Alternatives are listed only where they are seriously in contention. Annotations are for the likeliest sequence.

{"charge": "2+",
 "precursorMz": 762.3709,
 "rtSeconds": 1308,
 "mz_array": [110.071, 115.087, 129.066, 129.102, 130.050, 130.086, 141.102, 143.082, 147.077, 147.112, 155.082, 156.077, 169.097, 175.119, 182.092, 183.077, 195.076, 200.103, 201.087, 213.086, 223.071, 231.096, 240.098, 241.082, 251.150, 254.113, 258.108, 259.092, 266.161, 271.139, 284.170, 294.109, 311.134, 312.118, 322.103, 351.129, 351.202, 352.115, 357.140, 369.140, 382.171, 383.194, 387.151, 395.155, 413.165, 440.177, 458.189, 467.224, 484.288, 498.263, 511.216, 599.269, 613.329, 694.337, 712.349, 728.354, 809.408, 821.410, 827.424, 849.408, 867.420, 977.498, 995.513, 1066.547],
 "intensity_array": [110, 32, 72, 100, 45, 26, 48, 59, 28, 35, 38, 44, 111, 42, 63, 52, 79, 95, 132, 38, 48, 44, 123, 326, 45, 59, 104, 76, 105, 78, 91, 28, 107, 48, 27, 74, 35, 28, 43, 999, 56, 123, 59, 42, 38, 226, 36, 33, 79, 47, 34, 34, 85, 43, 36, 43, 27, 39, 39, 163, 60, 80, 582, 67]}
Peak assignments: y1 = 147.112, y2 = 284.170, y4 = 484.288, y5 = 613.329, y6 = 728.354, y7 = 827.424, y9 = 995.513, y9++ = 498.263, y10 = 1066.547, b2 = 259.092, b3 = 387.151, b4 = 458.189, y1-H2O = 129.102, y1-NH3 = 130.086, y2-H2O = 266.161, y7-H2O = 809.408, y9-H2O = 977.498, b2-H2O = 241.082, b3-H2O = 369.140, b4-H2O = 440.177, b5-H2O = 511.216, a2 = 231.096, int AA-CO = 115.087, int AP-CO = 141.102, int AA = 143.082, int AP = 169.097, int QA = 200.103, int EQ-H2O = 240.098, int LH = 251.150, int EQ = 258.108, int QAA = 271.139, int PAVD = 383.194, int ESLH = 467.224, int PAVDES = 599.269, immonium H = 110.071
Top candidate: EEQAAPAVDESLHK (99%)
Modifications: none | Elemental formula: C64H102N18O25 | Calculated mass: 1522.7264 Da | Error: +0.6 ppm | Backbone bonds with an ion: 10 of 13 | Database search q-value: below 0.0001 | Protein: Biotin carboxyl carrier protein of acetyl-CoA carboxylase (accB, A0A0B6AJJ0) | Taxon: Priestia megaterium | Stretches of unproven order: P6-A7, S11-L12

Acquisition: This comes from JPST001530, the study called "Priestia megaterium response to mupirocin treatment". Organism(s): Priestia megaterium NBRC 15308 = ATCC 14581. Proteomic analysis of Priestia megaterium cells on a Q Exactive mass spectrometer. Digest: trypsin. Acquired on Q Exactive.